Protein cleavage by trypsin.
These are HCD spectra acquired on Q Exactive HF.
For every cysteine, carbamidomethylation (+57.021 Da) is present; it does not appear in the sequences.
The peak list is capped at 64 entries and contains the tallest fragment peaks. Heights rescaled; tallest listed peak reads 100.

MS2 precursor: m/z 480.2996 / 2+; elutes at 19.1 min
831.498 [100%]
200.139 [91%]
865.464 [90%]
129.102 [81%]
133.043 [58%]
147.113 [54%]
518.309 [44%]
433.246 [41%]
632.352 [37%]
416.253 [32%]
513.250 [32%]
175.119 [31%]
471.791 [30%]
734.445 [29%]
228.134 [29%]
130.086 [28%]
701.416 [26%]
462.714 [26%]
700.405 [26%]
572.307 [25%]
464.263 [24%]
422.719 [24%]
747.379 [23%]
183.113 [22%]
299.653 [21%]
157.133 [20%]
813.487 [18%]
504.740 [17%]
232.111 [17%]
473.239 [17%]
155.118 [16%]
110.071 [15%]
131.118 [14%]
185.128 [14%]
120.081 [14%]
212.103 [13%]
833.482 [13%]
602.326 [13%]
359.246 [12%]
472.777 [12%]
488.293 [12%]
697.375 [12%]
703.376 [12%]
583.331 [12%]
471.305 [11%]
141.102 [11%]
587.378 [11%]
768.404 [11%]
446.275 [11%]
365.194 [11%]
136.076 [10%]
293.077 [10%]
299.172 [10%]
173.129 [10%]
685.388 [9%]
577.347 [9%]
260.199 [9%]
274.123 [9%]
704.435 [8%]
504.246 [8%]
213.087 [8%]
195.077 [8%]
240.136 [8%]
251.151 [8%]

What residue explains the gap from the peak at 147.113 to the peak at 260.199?
The residue mass of leucine or isoleucine (L/I) is 113.084, which matches the gap of 113.086.

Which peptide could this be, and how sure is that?
KPFVEVIK, 0.95

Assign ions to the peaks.
120.08	F immonium
129.10	y1-H2O
130.09	y1-NH3
147.11	y1
228.13	b4-NH3++
260.20	y2
416.25	y7++
471.79	precursor-NH3++
473.24	int PFVE
572.31	int PFVEV
587.38	y5
685.39	int PFVEVI
700.41	b6
734.45	y6
813.49	b7
831.50	y7
Likely also present: LHNVICTNELAR [z=3] - y1 175.12, b2 251.15, b3 365.19, b4 464.26, b5 577.35, y5 602.33, y6 703.38